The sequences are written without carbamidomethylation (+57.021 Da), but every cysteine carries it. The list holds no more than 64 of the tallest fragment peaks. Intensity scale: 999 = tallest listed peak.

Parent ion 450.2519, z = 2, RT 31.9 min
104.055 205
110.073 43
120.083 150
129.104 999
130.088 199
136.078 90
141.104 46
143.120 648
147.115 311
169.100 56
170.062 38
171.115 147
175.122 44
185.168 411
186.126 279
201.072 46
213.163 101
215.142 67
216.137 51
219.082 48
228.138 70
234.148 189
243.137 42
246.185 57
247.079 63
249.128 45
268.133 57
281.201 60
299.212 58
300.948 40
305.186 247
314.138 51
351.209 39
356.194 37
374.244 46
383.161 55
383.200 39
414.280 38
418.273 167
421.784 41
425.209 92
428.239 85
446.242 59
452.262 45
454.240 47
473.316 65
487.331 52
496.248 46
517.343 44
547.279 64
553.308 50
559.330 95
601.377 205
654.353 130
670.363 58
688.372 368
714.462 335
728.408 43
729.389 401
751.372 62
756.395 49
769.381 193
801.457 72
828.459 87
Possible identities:
1. AVN(-17.03)DVIASK (medium)
Ion assignments:
104.055 205 ?
110.073 43 ?
120.083 150 ?
129.104 999 y1-H2O
130.088 199 y1-NH3
136.078 90 ?
141.104 46 ?
143.120 648 a2
147.115 311 y1
169.100 56 ?
170.062 38 ?
171.115 147 b2
175.122 44 ?
185.168 411 ?
186.126 279 ?
201.072 46 ?
213.163 101 ?
215.142 67 ?
216.137 51 y2-H2O
219.082 48 ?
228.138 70 ?
234.148 189 y2
243.137 42 ?
246.185 57 ?
247.079 63 ?
249.128 45 ?
268.133 57 b3
281.201 60 ?
299.212 58 ?
300.948 40 ?
305.186 247 y3
314.138 51 ?
351.209 39 ?
356.194 37 y7-H2O²⁺
374.244 46 ?
383.161 55 b4
383.200 39 ?
414.280 38 ?
418.273 167 y4
421.784 41 ?
425.209 92 N(-17.03)DVI internal
428.239 85 ?
446.242 59 ?
452.262 45 ?
454.240 47 ?
473.316 65 ?
487.331 52 ?
496.248 46 ?
517.343 44 y5
547.279 64 ?
553.308 50 ?
559.330 95 ?
601.377 205 ?
654.353 130 ?
670.363 58 ?
688.372 368 ?
714.462 335 ?
728.408 43 ?
729.389 401 y7
751.372 62 ?
756.395 49 ?
769.381 193 ?
801.457 72 ?
828.459 87 y8

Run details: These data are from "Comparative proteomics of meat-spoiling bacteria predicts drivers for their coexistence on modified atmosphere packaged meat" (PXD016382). Conditions of this sample: material: bacterial cells; medium: meat simulation medium; time: exponential growth phase. Protein cleavage by trypsin. Precursors were fragmented using HCD; instrument: Q Exactive HF-X.